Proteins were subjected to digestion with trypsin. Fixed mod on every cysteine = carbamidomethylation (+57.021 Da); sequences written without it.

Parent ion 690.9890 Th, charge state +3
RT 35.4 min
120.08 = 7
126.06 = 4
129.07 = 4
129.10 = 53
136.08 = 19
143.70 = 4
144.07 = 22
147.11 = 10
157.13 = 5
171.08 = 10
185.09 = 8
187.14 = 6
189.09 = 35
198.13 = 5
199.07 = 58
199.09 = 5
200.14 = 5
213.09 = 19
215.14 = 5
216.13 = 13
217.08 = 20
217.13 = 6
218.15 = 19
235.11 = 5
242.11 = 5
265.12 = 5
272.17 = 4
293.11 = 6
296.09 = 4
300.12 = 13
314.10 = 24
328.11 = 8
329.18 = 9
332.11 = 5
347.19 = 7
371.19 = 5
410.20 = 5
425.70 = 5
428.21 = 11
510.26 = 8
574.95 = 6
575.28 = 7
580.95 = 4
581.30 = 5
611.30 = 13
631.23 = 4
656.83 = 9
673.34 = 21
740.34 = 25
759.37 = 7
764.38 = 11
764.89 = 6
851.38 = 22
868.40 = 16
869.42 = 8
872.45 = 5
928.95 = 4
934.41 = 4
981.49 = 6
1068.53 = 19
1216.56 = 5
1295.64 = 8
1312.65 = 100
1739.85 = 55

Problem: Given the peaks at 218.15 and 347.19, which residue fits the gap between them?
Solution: They sit 129.04 apart, and that matches glutamate (E) (residue mass 129.04).

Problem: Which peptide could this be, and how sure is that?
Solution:
1. DTDPDSKPFSLQETYEAK, very high, 99%

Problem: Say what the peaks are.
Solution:
- Imm-F, 120.08
- y1-H2O, 129.10
- Imm-Y, 136.08
- y1, 147.11
- internal-DP-CO, 185.09
- a2, 189.09
- internal-SK-H2O, 198.13
- b2-H2O, 199.07
- y2-H2O, 200.14
- internal-DP, 213.09
- internal-SK, 216.13
- b2, 217.08
- y2, 218.15
- internal-FS, 235.11
- internal-TY, 265.12
- internal-YE, 293.11
- internal-PDS, 300.12
- b3-H2O, 314.10
- internal-DPD, 328.11
- y3-H2O, 329.18
- b3, 332.11
- y3, 347.19
- y7-H2O++, 425.70
- internal-PDSK, 428.21
- y4, 510.26
- y5, 611.30
- b6, 631.23
- y11++, 656.83
- y6, 740.34
- y13++, 764.38
- y7-NH3, 851.38
- y7, 868.40
- y8, 981.49
- y9, 1068.53
- y11-NH3, 1295.64
- y11, 1312.65
- y15, 1739.85

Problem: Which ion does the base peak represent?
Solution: m/z 1312.65 is due to y11, that is, the last 11 residues (PFSLQETYEAK), charge 1+.